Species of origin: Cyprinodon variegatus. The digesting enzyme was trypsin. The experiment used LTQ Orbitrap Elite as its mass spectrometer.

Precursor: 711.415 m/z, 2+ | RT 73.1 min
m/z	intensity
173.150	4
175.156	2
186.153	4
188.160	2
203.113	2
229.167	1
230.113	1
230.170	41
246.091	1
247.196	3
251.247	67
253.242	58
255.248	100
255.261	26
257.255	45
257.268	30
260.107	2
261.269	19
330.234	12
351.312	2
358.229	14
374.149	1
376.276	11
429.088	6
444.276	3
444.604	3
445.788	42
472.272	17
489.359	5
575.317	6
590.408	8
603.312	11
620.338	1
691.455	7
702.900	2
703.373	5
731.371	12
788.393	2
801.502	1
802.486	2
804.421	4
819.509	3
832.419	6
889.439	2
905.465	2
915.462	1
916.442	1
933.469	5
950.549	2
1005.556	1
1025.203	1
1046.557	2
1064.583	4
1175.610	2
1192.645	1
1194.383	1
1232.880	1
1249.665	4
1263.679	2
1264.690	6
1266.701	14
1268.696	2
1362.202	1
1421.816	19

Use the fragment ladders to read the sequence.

With a charge of 2+, the precursor at m/z 711.415 amounts to 1420.815 Da as a neutral molecule.

y ladder (C-terminus first), start = water + proton (19.018):
y1 376.276: +357.258 = K(+229.16)
y2 489.359: +113.083 = L/I
y3 590.408: +101.049 = T
y4 691.455: +101.047 = T
y5 819.509: +128.054 = Q
y6 950.549: +131.040 = M
Gap from the last y ion to MH+: 471.27 = possibly E + L/I, or N + Q, after taking off the terminal +229.16 (order not shown)

For the b series, read from the N-terminus and start from a proton (1.007):
b1 358.229: +357.222 = Q with the terminal +229.16
b2 472.272: +114.043 = N
b3 603.312: +131.040 = M
b4 731.371: +128.059 = Q
b5 832.419: +101.048 = T
b6 933.469: +101.050 = T
b7 1046.557: +113.088 = L/I
Taking water and the last b ion from MH+ leaves 357.26 = K(+229.16)

The matching sequence is (tmt)-QNMQTTLK(tmt), which has a calculated mass of 1420.811 Da. The steps do not tell L from I, so the letters chosen there are not shown by the ladders.

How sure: 0.99
Explained peaks: 230.170: whole tag, 1421.816: prec, 472.272: b2, 358.229: b1, 731.371: b4, 330.234: a1, 603.312: b3, 376.276: y1, 590.408: y3, 691.455: y4, 575.317: a3, 832.419: b5, 703.373: a4, 489.359: y2, 933.469: b6, 804.421: a5, 819.509: y5, 444.276: a2, 950.549: y6, 802.486: y5-NH3, 1046.557: b7, 905.465: a6, 702.900: prec-NH3²⁺, 374.149: internal NMQ, 801.502: y5-H2O, 916.442: b6-NH3, 915.462: b6-H2O